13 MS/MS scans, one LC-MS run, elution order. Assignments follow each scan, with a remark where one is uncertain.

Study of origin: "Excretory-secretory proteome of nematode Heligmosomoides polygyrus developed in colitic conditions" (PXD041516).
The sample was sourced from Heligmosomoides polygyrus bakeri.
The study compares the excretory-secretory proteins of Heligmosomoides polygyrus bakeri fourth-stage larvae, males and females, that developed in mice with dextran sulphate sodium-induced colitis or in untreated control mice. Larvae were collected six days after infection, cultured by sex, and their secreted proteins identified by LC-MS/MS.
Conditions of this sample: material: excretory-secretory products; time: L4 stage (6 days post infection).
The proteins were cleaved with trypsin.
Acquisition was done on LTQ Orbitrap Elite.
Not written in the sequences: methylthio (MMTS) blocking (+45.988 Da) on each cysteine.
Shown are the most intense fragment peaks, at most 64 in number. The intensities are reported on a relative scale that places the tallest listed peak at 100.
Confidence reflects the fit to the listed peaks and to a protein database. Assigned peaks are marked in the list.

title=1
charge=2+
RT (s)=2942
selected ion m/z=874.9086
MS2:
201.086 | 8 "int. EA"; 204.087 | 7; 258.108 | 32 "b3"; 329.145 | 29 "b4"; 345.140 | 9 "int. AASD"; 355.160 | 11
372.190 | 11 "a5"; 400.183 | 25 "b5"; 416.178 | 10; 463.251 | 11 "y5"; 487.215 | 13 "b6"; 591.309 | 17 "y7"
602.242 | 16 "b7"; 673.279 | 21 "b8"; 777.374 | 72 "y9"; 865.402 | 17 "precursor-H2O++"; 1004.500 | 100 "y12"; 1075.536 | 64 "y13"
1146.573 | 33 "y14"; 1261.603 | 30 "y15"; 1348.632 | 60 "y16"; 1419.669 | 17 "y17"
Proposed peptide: AGEAASDAAGAVGEGASSAAK as its M+1 isotope
Match confidence: near certain
Runners-up: n/a
Modifications: none
Taxon: Heligmosomoides polygyrus

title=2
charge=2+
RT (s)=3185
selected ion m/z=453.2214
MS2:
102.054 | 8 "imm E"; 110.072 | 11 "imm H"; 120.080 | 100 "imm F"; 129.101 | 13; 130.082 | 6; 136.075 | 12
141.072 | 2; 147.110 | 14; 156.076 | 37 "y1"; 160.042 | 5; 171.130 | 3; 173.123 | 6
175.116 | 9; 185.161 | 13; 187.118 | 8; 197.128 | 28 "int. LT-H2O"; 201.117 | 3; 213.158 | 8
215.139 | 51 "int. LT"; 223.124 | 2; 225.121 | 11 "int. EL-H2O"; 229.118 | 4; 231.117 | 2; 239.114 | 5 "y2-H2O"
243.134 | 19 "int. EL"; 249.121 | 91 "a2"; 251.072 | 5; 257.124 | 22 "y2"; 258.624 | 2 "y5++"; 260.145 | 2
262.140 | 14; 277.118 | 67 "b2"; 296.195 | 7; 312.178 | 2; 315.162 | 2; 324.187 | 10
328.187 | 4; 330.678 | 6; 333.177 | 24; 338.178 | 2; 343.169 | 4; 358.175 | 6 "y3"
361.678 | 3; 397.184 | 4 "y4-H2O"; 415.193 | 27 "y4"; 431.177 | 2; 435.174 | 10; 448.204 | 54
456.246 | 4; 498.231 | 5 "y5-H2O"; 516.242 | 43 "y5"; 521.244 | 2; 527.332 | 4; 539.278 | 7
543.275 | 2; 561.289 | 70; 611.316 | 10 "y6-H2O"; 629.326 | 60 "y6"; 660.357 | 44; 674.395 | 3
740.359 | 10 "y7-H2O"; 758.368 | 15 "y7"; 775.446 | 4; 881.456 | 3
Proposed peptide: FELTGTTH
Match confidence: near certain
Runners-up: n/a
Modifications: none
Taxon: Heligmosomoides polygyrus

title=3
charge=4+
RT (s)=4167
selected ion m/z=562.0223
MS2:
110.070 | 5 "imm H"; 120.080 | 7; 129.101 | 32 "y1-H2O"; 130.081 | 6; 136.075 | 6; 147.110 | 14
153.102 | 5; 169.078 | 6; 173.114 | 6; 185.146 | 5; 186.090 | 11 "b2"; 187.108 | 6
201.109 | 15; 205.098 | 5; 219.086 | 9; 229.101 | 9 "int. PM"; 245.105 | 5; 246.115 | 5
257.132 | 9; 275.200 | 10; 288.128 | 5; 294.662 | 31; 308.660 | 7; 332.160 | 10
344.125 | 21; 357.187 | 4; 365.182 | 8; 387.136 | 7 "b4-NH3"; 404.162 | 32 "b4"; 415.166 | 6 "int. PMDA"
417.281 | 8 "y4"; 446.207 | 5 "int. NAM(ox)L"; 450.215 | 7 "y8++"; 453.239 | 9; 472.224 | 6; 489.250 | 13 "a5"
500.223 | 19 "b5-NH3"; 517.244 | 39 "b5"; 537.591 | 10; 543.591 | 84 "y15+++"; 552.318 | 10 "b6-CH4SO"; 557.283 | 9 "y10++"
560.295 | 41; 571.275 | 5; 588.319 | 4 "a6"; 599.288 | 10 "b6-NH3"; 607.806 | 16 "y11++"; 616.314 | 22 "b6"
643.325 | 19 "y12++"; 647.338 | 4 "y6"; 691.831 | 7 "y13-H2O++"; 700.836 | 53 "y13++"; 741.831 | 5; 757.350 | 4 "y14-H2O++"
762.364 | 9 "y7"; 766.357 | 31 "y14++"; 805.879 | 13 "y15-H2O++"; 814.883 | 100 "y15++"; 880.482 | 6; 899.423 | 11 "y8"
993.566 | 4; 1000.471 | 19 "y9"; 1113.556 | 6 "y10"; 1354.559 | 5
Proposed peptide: ANAM(ox)LVPMDATITHDDDAAKK as its M+1 isotope
Match confidence: near certain
Runners-up: n/a
Modifications: oxidation on M4
Taxon: Heligmosomoides polygyrus

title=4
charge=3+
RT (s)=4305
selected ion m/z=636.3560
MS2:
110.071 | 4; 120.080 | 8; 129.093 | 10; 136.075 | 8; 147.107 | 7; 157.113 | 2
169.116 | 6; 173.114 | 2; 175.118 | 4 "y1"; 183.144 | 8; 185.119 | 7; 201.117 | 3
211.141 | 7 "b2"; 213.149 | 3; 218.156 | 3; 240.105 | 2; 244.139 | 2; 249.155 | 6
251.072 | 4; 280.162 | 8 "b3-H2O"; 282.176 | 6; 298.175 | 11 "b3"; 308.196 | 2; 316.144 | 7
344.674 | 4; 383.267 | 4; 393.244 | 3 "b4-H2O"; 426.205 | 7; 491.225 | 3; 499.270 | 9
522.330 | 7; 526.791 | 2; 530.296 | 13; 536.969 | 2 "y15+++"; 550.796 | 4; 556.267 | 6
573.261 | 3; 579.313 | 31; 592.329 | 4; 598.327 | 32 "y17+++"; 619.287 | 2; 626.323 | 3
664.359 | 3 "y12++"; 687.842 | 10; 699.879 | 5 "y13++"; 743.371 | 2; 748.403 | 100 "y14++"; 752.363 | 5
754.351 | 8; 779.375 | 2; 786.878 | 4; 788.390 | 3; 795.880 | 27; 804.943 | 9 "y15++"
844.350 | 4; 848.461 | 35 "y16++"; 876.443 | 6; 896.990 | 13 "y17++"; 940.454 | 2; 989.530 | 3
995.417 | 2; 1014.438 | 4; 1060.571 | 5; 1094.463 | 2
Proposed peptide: LPSLPASERPASVQAVQR as its M+1 isotope
Match confidence: very likely
Runners-up: n/a
Modifications: none
Taxon: Heligmosomoides polygyrus

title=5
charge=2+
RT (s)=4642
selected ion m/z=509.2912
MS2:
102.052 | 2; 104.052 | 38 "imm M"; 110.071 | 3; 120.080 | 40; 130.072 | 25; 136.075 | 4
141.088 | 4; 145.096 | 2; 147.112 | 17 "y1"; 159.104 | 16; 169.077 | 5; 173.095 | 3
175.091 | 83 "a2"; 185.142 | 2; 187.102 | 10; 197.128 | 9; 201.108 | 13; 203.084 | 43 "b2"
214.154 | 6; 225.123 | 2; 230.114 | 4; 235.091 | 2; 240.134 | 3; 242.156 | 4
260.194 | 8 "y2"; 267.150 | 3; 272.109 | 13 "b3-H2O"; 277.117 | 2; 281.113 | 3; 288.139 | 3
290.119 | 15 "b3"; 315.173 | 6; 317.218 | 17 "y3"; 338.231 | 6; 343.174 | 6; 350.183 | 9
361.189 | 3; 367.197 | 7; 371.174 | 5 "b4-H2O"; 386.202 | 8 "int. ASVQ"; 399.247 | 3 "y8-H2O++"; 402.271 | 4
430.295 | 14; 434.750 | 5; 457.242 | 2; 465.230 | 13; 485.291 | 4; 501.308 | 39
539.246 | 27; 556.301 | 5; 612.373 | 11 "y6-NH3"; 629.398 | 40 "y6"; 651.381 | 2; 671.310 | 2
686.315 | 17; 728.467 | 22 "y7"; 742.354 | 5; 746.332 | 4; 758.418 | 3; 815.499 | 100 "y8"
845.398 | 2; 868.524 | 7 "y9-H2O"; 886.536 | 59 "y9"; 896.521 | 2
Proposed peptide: MASVQALGLK
Match confidence: near certain
Runners-up: n/a
Modifications: none
Taxon: Heligmosomoides polygyrus

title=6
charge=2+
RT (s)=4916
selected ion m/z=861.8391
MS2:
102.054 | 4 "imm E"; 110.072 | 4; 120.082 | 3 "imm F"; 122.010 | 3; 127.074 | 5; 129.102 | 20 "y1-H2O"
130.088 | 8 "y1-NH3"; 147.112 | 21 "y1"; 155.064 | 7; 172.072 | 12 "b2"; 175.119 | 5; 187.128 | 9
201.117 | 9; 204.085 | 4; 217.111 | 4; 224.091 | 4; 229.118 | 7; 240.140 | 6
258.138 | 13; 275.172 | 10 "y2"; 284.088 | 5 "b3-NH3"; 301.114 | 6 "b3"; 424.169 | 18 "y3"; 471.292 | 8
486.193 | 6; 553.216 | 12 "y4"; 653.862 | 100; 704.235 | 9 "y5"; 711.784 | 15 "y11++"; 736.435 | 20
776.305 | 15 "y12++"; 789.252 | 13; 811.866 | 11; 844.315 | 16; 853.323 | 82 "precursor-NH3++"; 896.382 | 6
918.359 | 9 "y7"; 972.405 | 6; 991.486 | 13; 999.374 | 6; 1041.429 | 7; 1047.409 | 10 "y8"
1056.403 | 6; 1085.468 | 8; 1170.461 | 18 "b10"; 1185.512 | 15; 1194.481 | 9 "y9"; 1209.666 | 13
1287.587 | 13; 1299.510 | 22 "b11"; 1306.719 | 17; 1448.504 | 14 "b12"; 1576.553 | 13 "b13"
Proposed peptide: GNENNFETIEECQK and a sodium ion in place of a proton (+21.982 Da), position not fixed by the fragments
Match confidence: very likely
Runners-up: n/a
Taxon: Heligmosomoides polygyrus

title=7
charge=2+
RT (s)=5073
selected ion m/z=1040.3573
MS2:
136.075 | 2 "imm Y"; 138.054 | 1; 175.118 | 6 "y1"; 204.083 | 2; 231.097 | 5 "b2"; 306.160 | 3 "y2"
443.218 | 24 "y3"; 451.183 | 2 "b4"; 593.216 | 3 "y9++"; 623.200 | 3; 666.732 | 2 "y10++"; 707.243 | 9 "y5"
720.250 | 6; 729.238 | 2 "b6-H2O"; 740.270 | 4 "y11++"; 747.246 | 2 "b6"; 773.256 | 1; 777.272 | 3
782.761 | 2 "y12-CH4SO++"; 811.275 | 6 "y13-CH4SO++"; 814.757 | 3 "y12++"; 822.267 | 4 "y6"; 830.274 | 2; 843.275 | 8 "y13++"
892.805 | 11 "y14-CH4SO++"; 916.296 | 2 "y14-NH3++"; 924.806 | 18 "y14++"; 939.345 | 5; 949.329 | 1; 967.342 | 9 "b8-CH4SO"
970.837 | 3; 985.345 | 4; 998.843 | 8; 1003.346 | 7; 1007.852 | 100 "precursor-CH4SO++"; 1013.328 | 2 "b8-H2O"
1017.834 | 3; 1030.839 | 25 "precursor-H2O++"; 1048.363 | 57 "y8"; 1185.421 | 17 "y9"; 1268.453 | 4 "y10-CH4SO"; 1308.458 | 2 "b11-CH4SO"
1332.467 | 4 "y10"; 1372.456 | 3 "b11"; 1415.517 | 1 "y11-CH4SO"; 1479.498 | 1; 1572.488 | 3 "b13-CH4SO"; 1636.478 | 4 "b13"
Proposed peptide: TEYGCFM(ox)HPEDCDHMR as its M+1 isotope
Match confidence: near certain
Runners-up: n/a
Modifications: oxidation on M7
Taxon: Heligmosomoides polygyrus

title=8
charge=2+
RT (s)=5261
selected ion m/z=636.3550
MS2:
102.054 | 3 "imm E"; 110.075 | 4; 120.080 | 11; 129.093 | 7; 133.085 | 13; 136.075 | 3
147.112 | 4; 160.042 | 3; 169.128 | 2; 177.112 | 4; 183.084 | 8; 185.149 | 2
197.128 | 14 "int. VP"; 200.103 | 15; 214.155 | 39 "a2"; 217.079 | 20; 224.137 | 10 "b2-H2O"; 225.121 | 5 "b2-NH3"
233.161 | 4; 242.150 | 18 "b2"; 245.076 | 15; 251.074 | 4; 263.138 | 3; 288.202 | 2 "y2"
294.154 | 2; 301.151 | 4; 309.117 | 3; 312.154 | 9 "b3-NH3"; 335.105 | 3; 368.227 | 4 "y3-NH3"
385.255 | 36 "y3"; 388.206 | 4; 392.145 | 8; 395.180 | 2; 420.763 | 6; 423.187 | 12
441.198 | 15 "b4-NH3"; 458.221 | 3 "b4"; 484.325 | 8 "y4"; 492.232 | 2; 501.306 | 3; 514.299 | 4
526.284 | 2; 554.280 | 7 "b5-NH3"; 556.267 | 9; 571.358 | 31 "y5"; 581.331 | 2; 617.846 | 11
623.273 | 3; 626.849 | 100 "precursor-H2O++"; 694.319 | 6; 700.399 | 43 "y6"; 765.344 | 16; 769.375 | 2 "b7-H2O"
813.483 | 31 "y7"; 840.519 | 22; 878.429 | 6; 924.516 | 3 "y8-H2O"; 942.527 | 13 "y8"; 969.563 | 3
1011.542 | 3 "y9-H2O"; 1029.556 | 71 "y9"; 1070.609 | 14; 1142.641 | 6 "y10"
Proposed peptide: QLSELESVPLR as its M+1 isotope
Match confidence: near certain
Runners-up: n/a
Modifications: none
Taxon: Heligmosomoides polygyrus

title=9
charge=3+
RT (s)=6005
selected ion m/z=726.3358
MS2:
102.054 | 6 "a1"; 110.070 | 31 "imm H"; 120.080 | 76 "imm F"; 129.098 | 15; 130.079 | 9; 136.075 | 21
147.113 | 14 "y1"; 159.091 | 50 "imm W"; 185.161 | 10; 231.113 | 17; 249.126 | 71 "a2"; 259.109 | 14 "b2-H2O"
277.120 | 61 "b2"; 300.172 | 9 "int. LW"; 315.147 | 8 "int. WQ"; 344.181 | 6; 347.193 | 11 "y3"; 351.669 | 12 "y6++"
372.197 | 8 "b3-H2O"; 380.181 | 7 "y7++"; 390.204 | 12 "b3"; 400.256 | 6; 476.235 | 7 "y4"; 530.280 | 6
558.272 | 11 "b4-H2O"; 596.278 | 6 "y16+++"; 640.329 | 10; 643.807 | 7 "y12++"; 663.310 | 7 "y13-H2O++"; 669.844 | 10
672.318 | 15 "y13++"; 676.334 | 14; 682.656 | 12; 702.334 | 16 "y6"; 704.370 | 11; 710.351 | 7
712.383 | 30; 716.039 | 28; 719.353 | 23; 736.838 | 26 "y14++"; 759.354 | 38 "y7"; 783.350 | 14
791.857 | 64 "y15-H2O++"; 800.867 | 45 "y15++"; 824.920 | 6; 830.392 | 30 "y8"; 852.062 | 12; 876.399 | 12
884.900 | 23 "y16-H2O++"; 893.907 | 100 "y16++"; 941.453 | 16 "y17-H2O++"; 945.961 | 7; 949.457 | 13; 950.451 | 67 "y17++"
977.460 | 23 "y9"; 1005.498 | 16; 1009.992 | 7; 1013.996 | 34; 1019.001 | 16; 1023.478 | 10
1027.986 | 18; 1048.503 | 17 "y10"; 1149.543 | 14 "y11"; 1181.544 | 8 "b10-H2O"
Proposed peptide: EFLWQEGHTAFAGPEEAEK as its M+1 isotope
Match confidence: near certain
Runners-up: n/a
Modifications: none
Taxon: Heligmosomoides polygyrus

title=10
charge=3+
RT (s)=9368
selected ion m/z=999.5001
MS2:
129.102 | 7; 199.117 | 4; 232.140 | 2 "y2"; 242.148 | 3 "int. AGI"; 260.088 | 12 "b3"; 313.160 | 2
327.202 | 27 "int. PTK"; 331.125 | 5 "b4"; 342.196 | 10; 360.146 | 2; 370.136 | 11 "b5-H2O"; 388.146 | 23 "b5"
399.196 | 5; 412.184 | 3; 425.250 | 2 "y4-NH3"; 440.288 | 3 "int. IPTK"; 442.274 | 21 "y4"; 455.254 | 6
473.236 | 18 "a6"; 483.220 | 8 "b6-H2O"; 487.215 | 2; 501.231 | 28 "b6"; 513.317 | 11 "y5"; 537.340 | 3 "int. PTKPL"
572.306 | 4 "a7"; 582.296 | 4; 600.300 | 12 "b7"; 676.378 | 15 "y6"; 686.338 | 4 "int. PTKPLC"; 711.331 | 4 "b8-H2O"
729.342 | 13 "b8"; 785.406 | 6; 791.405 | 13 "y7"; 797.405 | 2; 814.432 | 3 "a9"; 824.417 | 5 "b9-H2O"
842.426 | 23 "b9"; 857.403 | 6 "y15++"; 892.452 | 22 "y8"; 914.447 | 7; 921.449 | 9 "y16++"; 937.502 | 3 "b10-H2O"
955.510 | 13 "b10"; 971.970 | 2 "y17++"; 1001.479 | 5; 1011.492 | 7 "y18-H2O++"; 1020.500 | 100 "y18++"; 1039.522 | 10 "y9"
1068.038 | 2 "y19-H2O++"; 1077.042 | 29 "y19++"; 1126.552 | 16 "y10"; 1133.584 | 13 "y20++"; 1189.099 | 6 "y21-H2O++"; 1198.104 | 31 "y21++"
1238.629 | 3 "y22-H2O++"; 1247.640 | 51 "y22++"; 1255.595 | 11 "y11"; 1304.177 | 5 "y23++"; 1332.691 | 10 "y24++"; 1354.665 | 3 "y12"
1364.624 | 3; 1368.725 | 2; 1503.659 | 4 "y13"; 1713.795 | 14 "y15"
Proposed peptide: SGDAGIVELIPTKPLCVESFTDYAPLGR as its M+2 isotope
Match confidence: very likely
Runners-up: n/a
Modifications: only the fixed ones

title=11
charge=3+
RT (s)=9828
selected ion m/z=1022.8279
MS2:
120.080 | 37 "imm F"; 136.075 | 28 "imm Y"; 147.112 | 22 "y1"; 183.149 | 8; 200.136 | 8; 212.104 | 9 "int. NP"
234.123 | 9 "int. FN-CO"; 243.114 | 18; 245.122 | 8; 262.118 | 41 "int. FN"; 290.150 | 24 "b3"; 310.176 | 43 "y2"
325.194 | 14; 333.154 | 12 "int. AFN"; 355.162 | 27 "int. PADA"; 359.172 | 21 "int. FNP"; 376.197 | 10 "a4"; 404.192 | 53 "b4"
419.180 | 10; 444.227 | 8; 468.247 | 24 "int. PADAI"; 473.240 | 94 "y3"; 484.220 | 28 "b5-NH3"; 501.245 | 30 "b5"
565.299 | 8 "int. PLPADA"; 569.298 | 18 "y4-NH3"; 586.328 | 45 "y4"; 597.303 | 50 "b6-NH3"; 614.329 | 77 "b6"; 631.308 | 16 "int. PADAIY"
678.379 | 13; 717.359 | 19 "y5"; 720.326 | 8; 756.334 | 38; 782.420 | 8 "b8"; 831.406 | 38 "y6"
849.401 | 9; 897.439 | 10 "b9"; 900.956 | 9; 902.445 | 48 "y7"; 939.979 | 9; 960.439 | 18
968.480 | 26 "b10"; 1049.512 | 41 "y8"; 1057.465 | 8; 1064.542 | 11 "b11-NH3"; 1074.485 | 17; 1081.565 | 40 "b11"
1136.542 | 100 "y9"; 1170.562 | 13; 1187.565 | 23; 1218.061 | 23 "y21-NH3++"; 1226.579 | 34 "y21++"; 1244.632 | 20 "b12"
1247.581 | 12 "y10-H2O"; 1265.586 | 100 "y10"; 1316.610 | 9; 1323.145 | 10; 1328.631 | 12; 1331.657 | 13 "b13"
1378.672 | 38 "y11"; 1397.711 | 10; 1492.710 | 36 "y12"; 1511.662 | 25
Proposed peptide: AAFNPLPADAIYSNQNLESFANMIYYK as its M+1 isotope
Match confidence: near certain
Runners-up: n/a
Modifications: none

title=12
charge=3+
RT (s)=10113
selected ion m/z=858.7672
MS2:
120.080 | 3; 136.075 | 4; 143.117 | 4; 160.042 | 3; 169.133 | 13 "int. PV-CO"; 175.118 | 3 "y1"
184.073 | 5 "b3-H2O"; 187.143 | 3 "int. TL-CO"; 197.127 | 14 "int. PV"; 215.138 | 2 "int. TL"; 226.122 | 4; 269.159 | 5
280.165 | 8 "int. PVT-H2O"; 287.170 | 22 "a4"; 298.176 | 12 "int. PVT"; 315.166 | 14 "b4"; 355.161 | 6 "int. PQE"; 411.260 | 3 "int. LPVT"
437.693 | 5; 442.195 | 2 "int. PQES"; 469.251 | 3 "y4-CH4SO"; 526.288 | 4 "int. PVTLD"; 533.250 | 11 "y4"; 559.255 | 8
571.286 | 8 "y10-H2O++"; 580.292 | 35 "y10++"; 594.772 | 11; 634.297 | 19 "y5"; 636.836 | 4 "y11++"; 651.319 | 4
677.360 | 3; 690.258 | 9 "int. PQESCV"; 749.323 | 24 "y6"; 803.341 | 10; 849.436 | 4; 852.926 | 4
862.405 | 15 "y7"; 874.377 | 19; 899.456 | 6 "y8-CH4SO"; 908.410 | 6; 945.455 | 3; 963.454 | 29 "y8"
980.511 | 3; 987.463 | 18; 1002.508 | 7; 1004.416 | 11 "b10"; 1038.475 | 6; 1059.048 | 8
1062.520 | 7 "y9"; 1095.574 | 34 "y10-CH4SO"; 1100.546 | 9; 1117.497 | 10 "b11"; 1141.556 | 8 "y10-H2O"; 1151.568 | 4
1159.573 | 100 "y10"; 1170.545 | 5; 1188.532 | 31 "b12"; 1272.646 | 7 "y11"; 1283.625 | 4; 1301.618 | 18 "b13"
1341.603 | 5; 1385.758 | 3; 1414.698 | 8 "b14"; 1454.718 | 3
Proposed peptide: GSGIPQESCVLALLPVTLDTPM(ox)NR as its M+1 isotope
Match confidence: likely
Runners-up: GSGIPQESCVLALLPVTLDTP(ox)MNR as its M+1 isotope, long shot
Taxon: Heligmosomoides polygyrus

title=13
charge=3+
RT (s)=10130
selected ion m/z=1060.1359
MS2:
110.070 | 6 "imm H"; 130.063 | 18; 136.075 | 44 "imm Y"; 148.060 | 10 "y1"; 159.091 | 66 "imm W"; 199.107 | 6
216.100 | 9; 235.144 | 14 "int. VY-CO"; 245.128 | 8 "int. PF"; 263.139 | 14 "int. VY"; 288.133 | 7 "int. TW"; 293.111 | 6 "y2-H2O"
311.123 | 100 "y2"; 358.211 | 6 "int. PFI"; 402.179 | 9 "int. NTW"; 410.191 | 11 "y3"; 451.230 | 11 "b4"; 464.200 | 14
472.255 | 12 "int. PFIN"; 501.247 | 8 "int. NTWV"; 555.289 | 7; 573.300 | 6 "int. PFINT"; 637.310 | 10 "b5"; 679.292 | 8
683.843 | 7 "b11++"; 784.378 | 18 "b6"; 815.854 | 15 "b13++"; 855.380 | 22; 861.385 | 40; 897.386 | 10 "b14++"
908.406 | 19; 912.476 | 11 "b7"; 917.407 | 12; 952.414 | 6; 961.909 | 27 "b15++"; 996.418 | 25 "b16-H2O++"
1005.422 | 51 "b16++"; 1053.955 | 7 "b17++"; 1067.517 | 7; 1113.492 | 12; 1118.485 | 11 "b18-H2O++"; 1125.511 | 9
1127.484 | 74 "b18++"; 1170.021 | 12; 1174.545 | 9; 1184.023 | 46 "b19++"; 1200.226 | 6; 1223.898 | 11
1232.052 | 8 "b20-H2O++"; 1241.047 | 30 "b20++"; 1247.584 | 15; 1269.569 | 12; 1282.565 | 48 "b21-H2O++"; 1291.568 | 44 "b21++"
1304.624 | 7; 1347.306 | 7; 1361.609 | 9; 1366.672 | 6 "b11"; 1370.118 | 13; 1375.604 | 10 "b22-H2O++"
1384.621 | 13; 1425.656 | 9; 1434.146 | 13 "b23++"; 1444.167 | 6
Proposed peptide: EIAHWFKPDEICDYESPFINTWVYE as its M+1 isotope
Match confidence: near certain
Runners-up: n/a
Modifications: only the fixed ones
Taxon: Heligmosomoides polygyrus